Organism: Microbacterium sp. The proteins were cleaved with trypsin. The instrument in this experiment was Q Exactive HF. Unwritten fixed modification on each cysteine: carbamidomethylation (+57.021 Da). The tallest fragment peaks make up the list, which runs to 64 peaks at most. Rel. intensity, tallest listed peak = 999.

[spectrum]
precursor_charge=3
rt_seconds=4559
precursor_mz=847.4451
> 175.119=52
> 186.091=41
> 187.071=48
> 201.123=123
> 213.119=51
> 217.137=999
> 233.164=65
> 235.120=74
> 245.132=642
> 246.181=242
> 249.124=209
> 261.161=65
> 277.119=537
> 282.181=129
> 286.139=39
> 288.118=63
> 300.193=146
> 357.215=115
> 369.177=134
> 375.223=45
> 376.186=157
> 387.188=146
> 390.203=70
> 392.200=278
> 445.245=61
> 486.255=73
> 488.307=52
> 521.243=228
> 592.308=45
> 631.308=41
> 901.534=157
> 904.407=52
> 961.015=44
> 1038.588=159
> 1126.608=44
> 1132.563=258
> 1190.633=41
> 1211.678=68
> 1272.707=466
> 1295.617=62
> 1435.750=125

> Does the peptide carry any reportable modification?
No modification to report.

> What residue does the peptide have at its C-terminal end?
Lysine, symbol K.

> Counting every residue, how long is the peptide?
23 residues long.

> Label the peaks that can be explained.
187.071: int. GE
201.123: int. TV
217.137: a2
233.164: int. LF-CO
235.120: int. PH
245.132: b2
246.181: y2
249.124: int. FE-CO
261.161: int. LF
277.119: int. FE
282.181: int. TVV-H2O
286.139: int. EVG
288.118: int. GET
300.193: int. TVV
357.215: y3-H2O
375.223: y3
376.186: int. FEV
387.188: int. VGET
390.203: int. LFE
392.200: b3
488.307: y4
521.243: b4
901.534: y9
961.015: y18²⁺
1038.588: y10
1272.707: y12

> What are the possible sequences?
MLFEVGETVVYPHHGAATIIEVK (firm, 99%)

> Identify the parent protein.
CarD family transcriptional regulator (NS220_08610, A0A147EX91, Microbacterium testaceum), residues 1 to 23 (other genes whose proteins hold it: 3).

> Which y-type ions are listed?
y2, y3, y4, y9, y10, y12 and y18.

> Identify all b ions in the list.
b2, b3 and b4.